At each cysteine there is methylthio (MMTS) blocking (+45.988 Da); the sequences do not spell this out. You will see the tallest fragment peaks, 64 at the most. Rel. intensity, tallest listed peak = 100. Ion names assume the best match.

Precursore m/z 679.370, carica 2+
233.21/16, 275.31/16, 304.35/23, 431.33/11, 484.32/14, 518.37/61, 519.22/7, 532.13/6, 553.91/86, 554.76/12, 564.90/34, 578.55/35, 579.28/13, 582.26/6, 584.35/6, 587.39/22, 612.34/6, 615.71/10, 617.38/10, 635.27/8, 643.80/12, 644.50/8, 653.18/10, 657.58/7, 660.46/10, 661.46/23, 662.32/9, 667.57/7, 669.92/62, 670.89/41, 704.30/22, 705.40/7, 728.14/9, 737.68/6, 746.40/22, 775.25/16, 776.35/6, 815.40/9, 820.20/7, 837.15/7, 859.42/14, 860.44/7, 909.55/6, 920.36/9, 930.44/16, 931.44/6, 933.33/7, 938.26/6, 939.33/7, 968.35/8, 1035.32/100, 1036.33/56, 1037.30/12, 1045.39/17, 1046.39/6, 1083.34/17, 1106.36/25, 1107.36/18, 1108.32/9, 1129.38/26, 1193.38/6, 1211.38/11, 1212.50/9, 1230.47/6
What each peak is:
275.31  y2 +KK
617.38  y5 +QVD
746.40  y6 +E
859.42  y7 +I
930.44  y8 +A
1045.39  y9 +D
587.39  y10(2+) +Q
643.80  y11(2+) +L
612.34  b6
968.35  b9 +EQV
1083.34  b10 +D
1211.38  b11 +K
1193.38  b11-H2O
584.35  a6
669.92  precursor-H2O(2+)
860.44  y7+i
931.44  y8+i
1046.39  y9+i
1212.50  b11+i
Peptide matches:
#1 ALQDAIEQVDKK 0.99
Modified residues: none
Formula: C58H100N16O21
Calculated mass: 1356.7249 Da
Share of listed intensity explained: 25%
Bonds covered: 10 of 11
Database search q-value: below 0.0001
From protein: Eukaryotic translation initiation factor 2 subunit 1 (BEMITA_LOCUS4462, A0A9P0G4F5)
Location: 270-281
Species: Bemisia tabaci

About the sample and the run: Species: Bemisia tabaci. The sample: material: whole adult insects; medium: cotton seedlings. Protease: trypsin. The spectra were recorded on LTQ Orbitrap Velos. MS2 resolution: low (0.5 m/z tolerance).